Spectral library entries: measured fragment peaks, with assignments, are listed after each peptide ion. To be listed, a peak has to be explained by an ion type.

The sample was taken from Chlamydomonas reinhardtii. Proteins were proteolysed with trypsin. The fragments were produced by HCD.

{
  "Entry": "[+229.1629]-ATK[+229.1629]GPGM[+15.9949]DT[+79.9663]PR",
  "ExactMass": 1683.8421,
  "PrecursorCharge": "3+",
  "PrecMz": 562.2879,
  "peak_list": [[112.087, 37, "immonium R-NH3"], [157.108, 22, "y1-H2O"], [158.092, 43, "y1-NH3"], [175.118, 322, "y1"], [230.169, 179, "tag ion"], [254.160, 43, "y2-H2O"], [255.144, 105, "y2-NH3"], [272.171, 1000, "y2"], [273.211, 51, "a1"], [301.206, 69, "b1"], [355.207, 80, "y3-H3PO4"], [374.259, 20, "a2"], [380.259, 55, "b3++"], [402.254, 25, "b2"], [408.769, 76, "b4++"], [470.233, 22, "y4-H3PO4"], [485.806, 111, "b6++"], [529.627, 126, "parent-H3PO4+++"], [616.837, 42, "b8++"], [658.355, 86, "b9-H3PO4++"]]
}
Reliability: 99%

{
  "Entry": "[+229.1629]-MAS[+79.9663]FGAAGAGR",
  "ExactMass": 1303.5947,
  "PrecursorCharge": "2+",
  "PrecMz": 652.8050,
  "peak_list": [[112.086, 41, "immonium R-NH3"], [157.107, 18, "y1-H2O"], [158.091, 112, "y1-NH3"], [175.118, 154, "y1"], [215.112, 71, "y2-NH3"], [230.169, 416, "tag ion"], [232.138, 20, "y2"], [286.149, 29, "y3-NH3"], [333.213, 137, "a1"], [343.170, 45, "y4-NH3"], [360.196, 48, "y4"], [361.208, 195, "b1"], [404.250, 36, "a2"], [414.206, 22, "y5-NH3"], [431.233, 44, "y5"], [432.244, 83, "b2"], [501.266, 112, "b3-H3PO4"], [559.290, 65, "y7"], [603.812, 1000, "parent-H3PO4++"], [648.334, 40, "b4-H3PO4"], [705.354, 110, "b5-H3PO4"], [775.379, 86, "y9-H3PO4"], [776.391, 137, "b6-H3PO4"], [803.329, 17, "b5"], [846.416, 162, "y10-H3PO4"], [904.448, 66, "b8-H3PO4"], [975.488, 35, "b9-H3PO4"]]
}
Reliability: 99%